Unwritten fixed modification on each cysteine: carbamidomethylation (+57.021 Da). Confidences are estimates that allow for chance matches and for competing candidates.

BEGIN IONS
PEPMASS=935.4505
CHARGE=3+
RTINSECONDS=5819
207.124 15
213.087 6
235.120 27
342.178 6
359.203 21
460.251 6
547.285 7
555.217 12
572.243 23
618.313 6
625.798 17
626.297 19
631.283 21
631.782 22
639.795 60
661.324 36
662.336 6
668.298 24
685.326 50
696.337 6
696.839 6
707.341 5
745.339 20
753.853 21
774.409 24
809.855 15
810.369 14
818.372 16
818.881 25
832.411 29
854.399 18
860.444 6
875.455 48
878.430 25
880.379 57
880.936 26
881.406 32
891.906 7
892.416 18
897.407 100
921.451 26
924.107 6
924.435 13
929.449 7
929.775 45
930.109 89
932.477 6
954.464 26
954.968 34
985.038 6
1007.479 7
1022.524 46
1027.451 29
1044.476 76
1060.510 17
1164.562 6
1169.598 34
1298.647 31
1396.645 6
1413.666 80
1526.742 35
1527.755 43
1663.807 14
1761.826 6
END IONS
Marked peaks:
207.124 internal PH-CO
213.087 internal PD
235.120 internal PH
342.178 y3-NH3
359.203 y3
460.251 y4
547.285 y5
555.217 b4-NH3
572.243 b4
631.283 b10-NH3++
631.782 b10-NH3++ isotope
639.795 b10++
661.324 y6
668.298 b5-NH3
685.326 b5
696.337 b11++
696.839 b11++ isotope
707.341 y12++
745.339 b12-NH3++
753.853 b12++
774.409 y7
809.855 b13-NH3++
818.372 b13++
818.881 b13++ isotope
832.411 y14++
875.455 y8
880.379 b7-NH3
880.936 y15++
891.906 b14++
897.407 b7
929.449 precursor-H2O+++
929.775 precursor-NH3+++
930.109 precursor-NH3+++ isotope
954.464 y16++
954.968 y16++ isotope
1022.524 y9
1027.451 b8-NH3
1044.476 b8
1060.510 y18++
1169.598 y10
1298.647 y11
1396.645 y12-NH3
1413.666 y12
1526.742 y13
1527.755 y13 isotope
1663.807 y14
Best hit: [Carbamyl]-RENELPDFPHIDEFFTLNSTPSR, probability 0.99
Modifications: carbamylation on the N-terminus
Error: +3.4 ppm
Protein: Myb/SANT-like DNA-binding domain-containing protein 4 (MSANTD4, Q8NCY6)
Residues: 173-195
Taxon: Homo sapiens
Measured neutral mass: 2803.330 Da
Stretches of unproven order: R1-E4, P6-D7, P21-R23

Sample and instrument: The sample was sourced from Homo sapiens. Proteins were cut into peptides with trypsin. The method of fragmentation was HCD.